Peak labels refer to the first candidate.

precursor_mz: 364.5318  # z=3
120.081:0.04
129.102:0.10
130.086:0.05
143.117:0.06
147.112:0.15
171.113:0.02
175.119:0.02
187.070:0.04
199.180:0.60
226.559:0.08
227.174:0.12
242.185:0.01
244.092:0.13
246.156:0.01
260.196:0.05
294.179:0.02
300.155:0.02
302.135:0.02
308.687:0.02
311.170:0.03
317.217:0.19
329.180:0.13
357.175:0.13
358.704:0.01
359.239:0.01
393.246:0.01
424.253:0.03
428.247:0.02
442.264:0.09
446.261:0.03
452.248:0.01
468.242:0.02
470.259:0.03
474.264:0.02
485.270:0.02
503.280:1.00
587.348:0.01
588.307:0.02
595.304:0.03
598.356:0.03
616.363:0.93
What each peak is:
* 175.119 = y1
* 246.156 = y2
* 359.239 = y3
* 474.264 = y4
* 588.307 = y5
* 358.704 = y6^2
* 120.081 = imm(F)
Leading candidate: LFDKNDIAR
Confidence in the match: 85%
Chemical formula: C48H78N14O15
Explained intensity: 3%
Bond coverage: 6 of 8
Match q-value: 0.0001
From protein: Trigger factor (Ferpe_1386, H9UD67)
Residues: 35-43
Species: Fervidobacterium pennivorans
Precursor neutral mass: 1090.574 Da

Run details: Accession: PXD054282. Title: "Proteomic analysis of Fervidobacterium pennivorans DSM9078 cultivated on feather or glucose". Material from Fervidobacterium pennivorans DSM 9078 was analysed. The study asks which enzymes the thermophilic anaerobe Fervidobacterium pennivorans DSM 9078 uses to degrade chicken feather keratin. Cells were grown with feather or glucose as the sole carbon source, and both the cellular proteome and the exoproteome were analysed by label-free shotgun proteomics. Peptides were generated by digestion with trypsin. Instrument of acquisition: Orbitrap Exploris 480.